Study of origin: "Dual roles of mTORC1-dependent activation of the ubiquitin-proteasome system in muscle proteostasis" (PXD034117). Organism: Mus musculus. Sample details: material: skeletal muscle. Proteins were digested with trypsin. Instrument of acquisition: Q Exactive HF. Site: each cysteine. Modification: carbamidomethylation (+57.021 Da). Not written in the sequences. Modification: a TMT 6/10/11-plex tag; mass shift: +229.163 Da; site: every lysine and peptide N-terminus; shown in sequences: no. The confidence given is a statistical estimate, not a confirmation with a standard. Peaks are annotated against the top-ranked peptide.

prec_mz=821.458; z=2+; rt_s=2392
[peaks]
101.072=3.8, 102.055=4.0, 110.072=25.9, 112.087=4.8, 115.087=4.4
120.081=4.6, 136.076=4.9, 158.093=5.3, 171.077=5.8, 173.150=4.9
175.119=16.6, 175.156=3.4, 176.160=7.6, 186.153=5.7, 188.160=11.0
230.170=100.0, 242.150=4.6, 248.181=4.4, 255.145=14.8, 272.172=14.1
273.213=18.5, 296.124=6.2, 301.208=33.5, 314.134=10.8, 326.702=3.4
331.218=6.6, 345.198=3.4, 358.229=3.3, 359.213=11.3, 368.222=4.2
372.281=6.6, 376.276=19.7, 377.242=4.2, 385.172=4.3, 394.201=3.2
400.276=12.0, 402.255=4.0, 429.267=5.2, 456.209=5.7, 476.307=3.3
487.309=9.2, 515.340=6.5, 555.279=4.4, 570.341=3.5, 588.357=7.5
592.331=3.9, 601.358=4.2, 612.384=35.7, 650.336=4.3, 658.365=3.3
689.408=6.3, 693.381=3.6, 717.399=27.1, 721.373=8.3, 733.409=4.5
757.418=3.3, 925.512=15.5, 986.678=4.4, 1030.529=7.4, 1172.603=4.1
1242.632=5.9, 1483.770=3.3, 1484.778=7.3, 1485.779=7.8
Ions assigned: {"175.119": "y1 +R", "272.172": "y2 +P", "612.384": "y6", "925.512": "y9 +PTD", "1242.632": "y12 +STE", "301.208": "b1 +A", "400.276": "b2 +V", "487.309": "b3 +S", "588.357": "b4 +T", "717.399": "b5 +E", "1030.529": "b8 +PTD", "1172.603": "b10 +AA", "158.093": "y1-NH3", "255.145": "y2-NH3", "570.341": "b4-H2O", "273.213": "a1", "372.281": "a2", "689.408": "a5", "242.150": "int AAV", "296.124": "int PTD-H2O", "314.134": "int PTD", "385.172": "int PTDA", "456.209": "int PTDAA", "555.279": "int PTDAAV", "102.055": "imm(E)", "112.087": "imm(R-NH3)", "230.170": "tag ion"}
Leading candidate: AVSTEPTDAAVVPR, 0.99
Modified residues: only the fixed ones | Monoisotopic mass: 1640.8936 Da | Share of listed intensity explained: 64% | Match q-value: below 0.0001 | Organism: Mus musculus | Neutral mass: 1640.901 Da